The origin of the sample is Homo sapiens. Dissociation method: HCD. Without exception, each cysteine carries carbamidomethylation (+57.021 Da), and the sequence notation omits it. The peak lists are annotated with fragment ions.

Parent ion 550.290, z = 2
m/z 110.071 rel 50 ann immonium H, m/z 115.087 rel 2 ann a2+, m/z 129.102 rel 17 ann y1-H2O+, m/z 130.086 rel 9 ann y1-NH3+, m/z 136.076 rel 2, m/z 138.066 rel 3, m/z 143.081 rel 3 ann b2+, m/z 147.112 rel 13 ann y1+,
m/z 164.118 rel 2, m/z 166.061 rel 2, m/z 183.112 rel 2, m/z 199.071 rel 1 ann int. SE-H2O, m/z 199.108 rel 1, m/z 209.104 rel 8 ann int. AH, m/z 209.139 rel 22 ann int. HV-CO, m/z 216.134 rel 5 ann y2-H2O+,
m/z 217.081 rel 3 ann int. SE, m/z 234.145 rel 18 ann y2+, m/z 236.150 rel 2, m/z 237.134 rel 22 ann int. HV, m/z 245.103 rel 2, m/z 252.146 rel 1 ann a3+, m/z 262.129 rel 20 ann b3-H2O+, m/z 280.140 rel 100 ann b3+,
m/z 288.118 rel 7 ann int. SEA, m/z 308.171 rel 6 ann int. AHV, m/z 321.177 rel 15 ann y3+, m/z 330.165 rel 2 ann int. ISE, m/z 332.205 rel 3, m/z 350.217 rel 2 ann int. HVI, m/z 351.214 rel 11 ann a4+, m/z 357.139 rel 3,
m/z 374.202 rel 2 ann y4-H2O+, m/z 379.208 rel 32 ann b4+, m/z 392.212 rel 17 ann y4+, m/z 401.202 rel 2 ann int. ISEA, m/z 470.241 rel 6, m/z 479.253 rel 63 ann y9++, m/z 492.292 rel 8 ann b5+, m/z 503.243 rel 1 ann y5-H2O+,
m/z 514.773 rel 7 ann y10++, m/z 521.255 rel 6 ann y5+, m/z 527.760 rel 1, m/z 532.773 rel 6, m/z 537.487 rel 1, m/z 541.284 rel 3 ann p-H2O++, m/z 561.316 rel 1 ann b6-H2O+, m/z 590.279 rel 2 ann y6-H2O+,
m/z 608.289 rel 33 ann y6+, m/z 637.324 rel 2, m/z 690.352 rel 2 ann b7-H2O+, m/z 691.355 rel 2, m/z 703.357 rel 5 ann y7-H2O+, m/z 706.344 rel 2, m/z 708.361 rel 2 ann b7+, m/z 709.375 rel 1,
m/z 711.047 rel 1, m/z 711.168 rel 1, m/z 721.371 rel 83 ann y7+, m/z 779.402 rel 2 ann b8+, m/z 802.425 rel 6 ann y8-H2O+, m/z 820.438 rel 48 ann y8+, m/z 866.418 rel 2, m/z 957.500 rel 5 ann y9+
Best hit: AAHVISEASSK
Posterior probability: 99%
Mods: none
Theoretical neutral mass: 1098.5669 Da
Protein: CD40 ligand (CD40LG, P29965)
Position in protein: 123-133
Protein's organism: Homo sapiens
Observed mass: 1098.565 Da